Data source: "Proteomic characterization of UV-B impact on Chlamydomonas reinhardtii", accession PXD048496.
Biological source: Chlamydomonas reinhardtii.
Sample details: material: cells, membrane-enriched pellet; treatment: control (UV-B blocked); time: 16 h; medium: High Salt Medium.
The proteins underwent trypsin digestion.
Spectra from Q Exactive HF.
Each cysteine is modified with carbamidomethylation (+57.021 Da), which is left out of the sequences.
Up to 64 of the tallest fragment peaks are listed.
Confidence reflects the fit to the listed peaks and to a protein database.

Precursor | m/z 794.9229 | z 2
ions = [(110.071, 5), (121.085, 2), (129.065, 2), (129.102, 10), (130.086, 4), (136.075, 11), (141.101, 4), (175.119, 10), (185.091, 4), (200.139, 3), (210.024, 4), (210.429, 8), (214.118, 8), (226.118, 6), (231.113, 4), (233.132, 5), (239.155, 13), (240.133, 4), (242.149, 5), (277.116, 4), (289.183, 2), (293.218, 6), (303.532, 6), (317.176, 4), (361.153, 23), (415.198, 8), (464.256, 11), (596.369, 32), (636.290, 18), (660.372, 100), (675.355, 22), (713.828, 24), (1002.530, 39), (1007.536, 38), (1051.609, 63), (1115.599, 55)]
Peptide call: VNM(ox)ILDNLPVAM(ox)VK, very likely, 90%
Mods: oxidation on M3 and oxidation on M12; Molecular formula: C69H121N17O21S2; Cleavages seen: 6 of 13; Protein match: Transmembrane 9 superfamily member (CHLRE_10g439850v5, A8IIL1); Organism: Chlamydomonas reinhardtii; Neutral mass: 1587.831 Da; Residues whose order the peaks leave open: V1-N2, D6-L8, P9-V10, A11-K14
Peak assignments:
| m/z | ion |
|---|---|
| 129.102 | y1-H2O |
| 130.086 | y1-NH3 |
| 214.118 | b2 |
| 361.153 | b3 |
| 415.198 | internal-PVAM(ox) |
| 464.256 | y4 |
| 660.372 | y6 |
| 1002.530 | y9 |
| 1051.609 | y10-CH4SO |
| 1115.599 | y10 |